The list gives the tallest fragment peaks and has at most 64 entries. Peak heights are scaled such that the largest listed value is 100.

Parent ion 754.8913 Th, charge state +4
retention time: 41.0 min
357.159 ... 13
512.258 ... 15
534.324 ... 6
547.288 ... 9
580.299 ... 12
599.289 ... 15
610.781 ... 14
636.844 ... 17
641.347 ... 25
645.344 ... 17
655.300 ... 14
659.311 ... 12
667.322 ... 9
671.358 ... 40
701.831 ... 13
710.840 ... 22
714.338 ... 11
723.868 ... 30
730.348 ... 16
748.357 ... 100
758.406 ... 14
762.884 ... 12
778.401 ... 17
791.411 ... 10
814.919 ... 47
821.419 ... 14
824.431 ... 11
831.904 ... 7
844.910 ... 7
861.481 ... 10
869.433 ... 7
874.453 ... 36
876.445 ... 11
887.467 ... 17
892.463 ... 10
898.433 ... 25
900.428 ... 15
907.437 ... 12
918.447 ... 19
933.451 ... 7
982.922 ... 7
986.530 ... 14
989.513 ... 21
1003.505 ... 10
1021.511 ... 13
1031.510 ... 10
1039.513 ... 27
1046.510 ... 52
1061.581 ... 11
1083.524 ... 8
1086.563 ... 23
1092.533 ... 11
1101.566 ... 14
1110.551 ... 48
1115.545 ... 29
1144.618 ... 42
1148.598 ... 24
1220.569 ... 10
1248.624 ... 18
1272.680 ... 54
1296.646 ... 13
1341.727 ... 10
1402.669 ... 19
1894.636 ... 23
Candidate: IIGFDNTRQVQC[Propionamide]ISFIAYKPPSFTEA
Est. probability: 40%
Observed mass: 3015.536 Da
Annotation: 748.357 [y7], 876.445 [y8], 1039.513 [y9], 1110.551 [y10], 824.431 [y21^3], 1144.618 [b10], 1272.680 [b11], 636.844 [b11^2], 723.868 [b12^2], 989.513 [b17^2], 730.348 [y7-18], 1021.511 [y9-18], 1092.533 [y10-18], 814.919 [b14-18^2], 659.311 [int. PPSFTE]

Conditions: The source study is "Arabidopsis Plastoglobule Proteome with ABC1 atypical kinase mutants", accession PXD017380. The sample is from Arabidopsis thaliana. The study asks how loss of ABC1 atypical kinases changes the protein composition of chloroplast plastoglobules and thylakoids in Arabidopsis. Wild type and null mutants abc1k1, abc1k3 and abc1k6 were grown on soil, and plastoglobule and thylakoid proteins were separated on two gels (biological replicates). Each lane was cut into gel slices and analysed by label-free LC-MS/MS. Recorded for this sample: strain: Col-0; time: 2.5 weeks growth; medium: soil, 16 hour photoperiod. The proteins underwent trypsin digestion. The instrument in this experiment was Q Exactive.